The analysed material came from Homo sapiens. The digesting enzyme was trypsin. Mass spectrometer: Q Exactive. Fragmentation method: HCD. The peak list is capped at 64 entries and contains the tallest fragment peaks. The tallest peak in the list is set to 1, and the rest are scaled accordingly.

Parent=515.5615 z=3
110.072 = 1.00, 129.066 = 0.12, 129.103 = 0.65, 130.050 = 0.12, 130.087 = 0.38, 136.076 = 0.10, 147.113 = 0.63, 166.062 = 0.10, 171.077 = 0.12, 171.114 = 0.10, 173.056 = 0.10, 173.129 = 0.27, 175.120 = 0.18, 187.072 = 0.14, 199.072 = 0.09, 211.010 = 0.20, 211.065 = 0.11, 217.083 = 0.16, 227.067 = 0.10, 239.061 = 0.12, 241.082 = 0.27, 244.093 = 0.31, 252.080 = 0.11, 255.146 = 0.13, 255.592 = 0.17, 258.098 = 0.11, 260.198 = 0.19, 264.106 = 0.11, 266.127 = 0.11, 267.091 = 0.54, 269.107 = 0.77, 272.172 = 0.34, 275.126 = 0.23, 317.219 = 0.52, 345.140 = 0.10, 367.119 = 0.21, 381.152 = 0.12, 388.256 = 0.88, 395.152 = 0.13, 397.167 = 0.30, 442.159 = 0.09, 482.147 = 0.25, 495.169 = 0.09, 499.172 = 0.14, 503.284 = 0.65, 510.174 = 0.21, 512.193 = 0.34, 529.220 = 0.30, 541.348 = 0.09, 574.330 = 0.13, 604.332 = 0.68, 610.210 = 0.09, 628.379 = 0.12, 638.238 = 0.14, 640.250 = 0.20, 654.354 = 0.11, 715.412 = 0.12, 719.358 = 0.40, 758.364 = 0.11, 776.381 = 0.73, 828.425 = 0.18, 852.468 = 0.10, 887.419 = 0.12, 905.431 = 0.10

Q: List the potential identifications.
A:
1) MHQDQEGDTDAGLK, probability 99%

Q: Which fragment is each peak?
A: 110.07 is Imm-H, 129.07 is int(AG), 129.10 is y1-H2O, 130.09 is y1-NH3, 147.11 is y1, 171.11 is int(GL), 173.06 is int(GD), 187.07 is int(EG), 199.07 is int(DT-H2O), 217.08 is int(DT), 244.09 is int(QD), 260.20 is y2, 266.13 is int(HQ), 269.11 is b2, 317.22 is y3, 345.14 is int(TDAG), 381.15 is int(HQD), 388.26 is y4, 397.17 is b3, 495.17 is b4-NH3, 503.28 is y5, 512.19 is b4, 604.33 is y6, 640.25 is b5, 719.36 is y7, 758.36 is y8-H2O, 776.38 is y8, 887.42 is y9-H2O, 905.43 is y9